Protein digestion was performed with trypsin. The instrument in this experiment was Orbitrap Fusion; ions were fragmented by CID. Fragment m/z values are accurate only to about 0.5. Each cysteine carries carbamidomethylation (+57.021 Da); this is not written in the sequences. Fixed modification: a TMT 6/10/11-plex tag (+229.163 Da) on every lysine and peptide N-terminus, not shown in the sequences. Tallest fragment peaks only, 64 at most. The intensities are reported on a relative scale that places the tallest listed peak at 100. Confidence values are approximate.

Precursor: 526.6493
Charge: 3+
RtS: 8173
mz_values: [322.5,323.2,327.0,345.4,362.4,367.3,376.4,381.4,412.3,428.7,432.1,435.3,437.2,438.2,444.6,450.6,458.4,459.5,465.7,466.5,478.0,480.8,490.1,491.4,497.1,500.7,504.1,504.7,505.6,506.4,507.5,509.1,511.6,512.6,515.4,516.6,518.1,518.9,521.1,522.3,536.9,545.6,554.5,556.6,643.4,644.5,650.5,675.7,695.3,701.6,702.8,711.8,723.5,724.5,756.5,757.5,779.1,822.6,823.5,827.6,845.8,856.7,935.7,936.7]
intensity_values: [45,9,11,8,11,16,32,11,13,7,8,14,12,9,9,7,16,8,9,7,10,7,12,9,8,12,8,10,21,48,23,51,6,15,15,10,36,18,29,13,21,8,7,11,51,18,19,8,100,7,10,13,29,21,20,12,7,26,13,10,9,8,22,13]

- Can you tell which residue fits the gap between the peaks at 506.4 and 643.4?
  The gap comes to 137.0. The residue that fits is histidine (H), residue mass 137.1.

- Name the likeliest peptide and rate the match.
  DIPPAVLHAFLR (confidence 99%)

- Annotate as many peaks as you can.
  y5²⁺: 322.5
b1: 345.4
y7²⁺: 428.7
y3: 435.3
b2: 458.4
y4: 506.4
y9²⁺: 512.6
b8²⁺: 536.9
y5: 643.4
y5 M+1: 644.5
b11²⁺: 702.8
b5: 723.5
y6: 756.5
y6 M+1: 757.5
b6: 822.6
b6 M+1: 823.5
b7: 935.7
b7 M+1: 936.7

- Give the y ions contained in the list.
  y3, y4, y5, y6, y7 and y9.

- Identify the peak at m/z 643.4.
  That's y5 at m/z 643.4, in other words the last 5 residues (HAFLR), charge 1+.

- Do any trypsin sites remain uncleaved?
  No site was missed.

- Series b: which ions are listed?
  b1, b2, b5, b6, b7, b8 and b11.